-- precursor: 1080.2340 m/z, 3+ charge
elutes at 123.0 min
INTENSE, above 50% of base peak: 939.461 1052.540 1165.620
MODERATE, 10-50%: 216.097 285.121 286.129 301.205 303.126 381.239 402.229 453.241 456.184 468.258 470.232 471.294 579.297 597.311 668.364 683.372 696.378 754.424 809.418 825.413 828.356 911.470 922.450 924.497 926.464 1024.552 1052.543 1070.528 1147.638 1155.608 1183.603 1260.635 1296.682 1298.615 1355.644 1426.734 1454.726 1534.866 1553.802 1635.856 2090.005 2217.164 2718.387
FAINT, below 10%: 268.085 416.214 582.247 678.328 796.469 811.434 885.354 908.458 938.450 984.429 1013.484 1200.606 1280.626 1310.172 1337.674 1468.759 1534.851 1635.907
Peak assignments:
mz,ion
381.239,b2
468.258,b3
597.311,b4
696.378,b5
825.413,b6
939.461,b7
470.232,b7^2
1052.543,b8
1165.620,b9
1534.866,b11
1635.907,b12
924.497,b14^2
1260.635,b22^2
1310.172,b23^2
2718.387,b24
416.214,y4-H2O
579.297,b4-H2O
922.450,b7-NH3
1147.638,b9-H2O
2217.164,b19-H2O
1024.552,a8
216.097,internal-SQ
303.126,internal-SQS
Top hit: (itraq4)-VHSEVENILPK(itraq4)TPDAGDSGLDGVVSQSLS
P(correct): 90%
Modifications: an iTRAQ 4-plex tag on the N-terminus and an iTRAQ 4-plex tag on K11
Precursor mass error: +6.0 ppm
Intensity explained: 47%
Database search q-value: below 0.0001
Measured neutral mass: 3237.680 Da
Residues whose order the peaks leave open: V1-H2, P10-K11, P13-D14, A15-G22, S25-S29

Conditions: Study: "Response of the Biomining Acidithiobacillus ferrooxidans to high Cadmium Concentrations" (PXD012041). Material from Acidithiobacillus ferrooxidans ATCC 53993 was analysed. Recorded for this sample: strain: ATCC 53993; material: cells; itraq mix: control (114), adapted to 100 mM CdSO4 (115), 60 min shock in 75 mM CdSO4 (116). Protease for the digest: trypsin. The measurements were made on TripleTOF 5600.